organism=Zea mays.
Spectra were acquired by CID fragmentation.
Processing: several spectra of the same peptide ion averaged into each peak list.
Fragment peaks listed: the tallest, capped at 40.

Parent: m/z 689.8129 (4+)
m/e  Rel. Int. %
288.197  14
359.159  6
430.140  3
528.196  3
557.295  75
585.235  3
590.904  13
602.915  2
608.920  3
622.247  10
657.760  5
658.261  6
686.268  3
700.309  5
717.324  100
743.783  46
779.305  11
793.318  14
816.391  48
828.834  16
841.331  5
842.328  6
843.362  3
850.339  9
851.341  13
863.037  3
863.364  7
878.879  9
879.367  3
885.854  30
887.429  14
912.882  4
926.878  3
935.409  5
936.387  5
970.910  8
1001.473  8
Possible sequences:
1. VAPSGGGGDC(+57.02)RPAAC(+57.02)AGDVNAVC(+57.02)PGDLR	probable
Modified residues: carbamidomethylation on C10, carbamidomethylation on C15 and carbamidomethylation on C23
Formula: C109H178N38O40S3
Matched intensity: 59%
What each peak is:
288.197	y2
557.295	y5
717.324	y6
359.159	y6++
816.391	y7
887.429	y8
1001.473	y9
828.834	b18++
970.910	b21++
700.309	y6-NH3
863.364	y17-NH3++
926.878	b20-NH3++
430.140	int(C(+57.02)PGD)